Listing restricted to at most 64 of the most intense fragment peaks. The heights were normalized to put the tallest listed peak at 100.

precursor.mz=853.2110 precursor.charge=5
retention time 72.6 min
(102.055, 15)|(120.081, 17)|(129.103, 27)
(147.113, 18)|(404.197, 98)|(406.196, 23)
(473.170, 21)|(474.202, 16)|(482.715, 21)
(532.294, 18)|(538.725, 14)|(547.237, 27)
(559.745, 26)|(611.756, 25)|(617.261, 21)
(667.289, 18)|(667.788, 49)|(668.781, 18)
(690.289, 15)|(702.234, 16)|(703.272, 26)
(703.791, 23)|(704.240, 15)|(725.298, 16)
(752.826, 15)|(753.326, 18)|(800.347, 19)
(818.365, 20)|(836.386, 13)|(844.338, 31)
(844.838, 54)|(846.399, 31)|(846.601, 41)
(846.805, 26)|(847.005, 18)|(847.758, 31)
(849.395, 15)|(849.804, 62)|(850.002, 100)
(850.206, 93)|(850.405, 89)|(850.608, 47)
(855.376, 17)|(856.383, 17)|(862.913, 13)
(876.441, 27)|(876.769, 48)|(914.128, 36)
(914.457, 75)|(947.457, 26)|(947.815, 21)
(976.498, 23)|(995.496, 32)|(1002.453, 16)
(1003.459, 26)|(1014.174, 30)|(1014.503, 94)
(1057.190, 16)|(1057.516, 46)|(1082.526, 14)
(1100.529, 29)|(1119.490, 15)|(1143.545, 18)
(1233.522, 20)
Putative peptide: QGQHQQQEEEGGSVLSGFSKHFLAQSFNTNEDTAEKLR
Match confidence: 60%
Other candidates: other, 40%
Annotated peaks:
m/z 876.441: y23^3+
m/z 914.128: y24^3+
m/z 1014.174: y28^3+
m/z 1057.190: y29^3+
m/z 482.715: b8^2+
m/z 547.237: b9^2+
m/z 611.756: b10^2+
m/z 668.781: b12^2+
m/z 818.365: b15^2+
m/z 1057.516: y9-18
m/z 690.289: b6-17
m/z 474.202: b8-17^2+
m/z 538.725: b9-17^2+
m/z 752.826: b14-18^2+
m/z 849.804: parent-17^5+
m/z 102.055: immonium E
m/z 120.081: immonium F
m/z 753.326: b14-18^2+ 13C
m/z 850.002: parent-17^5+ 13C
m/z 850.206: parent-17^5+ 13C2
m/z 850.405: parent-17^5+ 13C3
m/z 876.769: y23^3+ 13C
m/z 914.457: y24^3+ 13C
m/z 1014.503: y28^3+ 13C

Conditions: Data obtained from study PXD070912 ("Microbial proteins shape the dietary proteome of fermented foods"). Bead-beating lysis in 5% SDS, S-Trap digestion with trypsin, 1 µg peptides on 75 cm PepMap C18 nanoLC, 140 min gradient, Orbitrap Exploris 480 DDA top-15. Digestion: trypsin. For these measurements the instrument was Orbitrap Exploris 480 and fragmentation was done by HCD.